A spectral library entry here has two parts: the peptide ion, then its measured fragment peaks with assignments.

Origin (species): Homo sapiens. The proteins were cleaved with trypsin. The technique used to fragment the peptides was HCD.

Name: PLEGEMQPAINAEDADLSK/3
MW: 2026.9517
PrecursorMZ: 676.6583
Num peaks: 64
101.072 176 imm(Q)
102.056 114 imm(E)
104.054 216 imm(M)
120.081 293
129.066 123
129.103 233 y1-18
130.087 156 y1-17
136.076 302
141.103 193 internal-PA-28
143.118 163
147.113 271 y1
169.097 344 internal-PA
173.129 172 internal-LS-28
183.150 152 a2
186.088 84 internal-NA
201.124 288 internal-LS
203.121 101
211.144 155 b2
228.135 107 internal-IN
234.146 175 y2
240.098 101
249.124 105
260.106 107 internal-MQ
270.145 356
276.155 90
288.156 221
316.115 94 internal-EGE
339.166 80
340.188 161 b3
347.230 123 y3
383.230 256
393.179 256
401.240 78
441.705 215
452.251 404
462.258 115 y4
468.247 88
470.261 166
488.274 110
508.241 85 b5-18
526.254 446 b5
533.294 184 y5
565.337 103
581.292 80
583.343 80
622.313 199 y12^2+
648.322 296 y6
654.317 87
657.290 263 b6
674.317 224
698.365 118
767.343 143 b7-18
777.365 378 y7
785.351 999 b7
787.368 129
811.447 130
848.400 348 y8
917.502 95
936.426 94
945.421 130 y9-17
953.441 344 b9
962.443 681 y9
1075.526 298 y10
1243.620 148 y12
Match probability: 99%

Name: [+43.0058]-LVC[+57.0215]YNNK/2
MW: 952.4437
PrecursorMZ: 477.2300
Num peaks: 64
70.066 235
72.082 472 imm(V)
72.086 18
74.061 17
84.045 46
84.082 148 imm(K-17)
86.097 999 imm(L/I)
87.056 55 imm(N)
102.056 17
110.071 54
117.103 32
120.081 91
129.102 956 a1
130.086 52 y1-17
133.043 136 imm(C(cam))
136.076 184 imm(Y)
147.112 78 y1
157.097 472 b1
169.134 54
173.129 17
175.119 80
183.149 127
185.165 302
189.087 30
197.129 45
199.181 17
211.144 150
213.160 64
217.082 15
226.119 69
227.175 34
229.093 16 internal-NN
244.129 63 y2-17
249.160 30
256.166 39 b2
260.106 74 internal-VC[+57.0215]
261.156 123 y2
266.927 29
278.114 39 internal-YN
279.079 15
296.104 111 internal-C[+57.0215]Y-28
307.950 13
318.177 36
323.136 29
324.099 74 internal-C[+57.0215]Y
324.228 35
341.146 44
358.172 48 y3-17
360.915 68
375.199 157 y3
378.925 118
417.244 39
425.262 15
438.145 58 internal-C[+57.0215]YN
521.234 15 y4-17
530.331 27
531.327 13
538.264 118 y4
643.416 57
681.262 41 y5-17
698.292 199 y5
700.289 14
756.492 14
797.360 59 y6
Match probability: 99%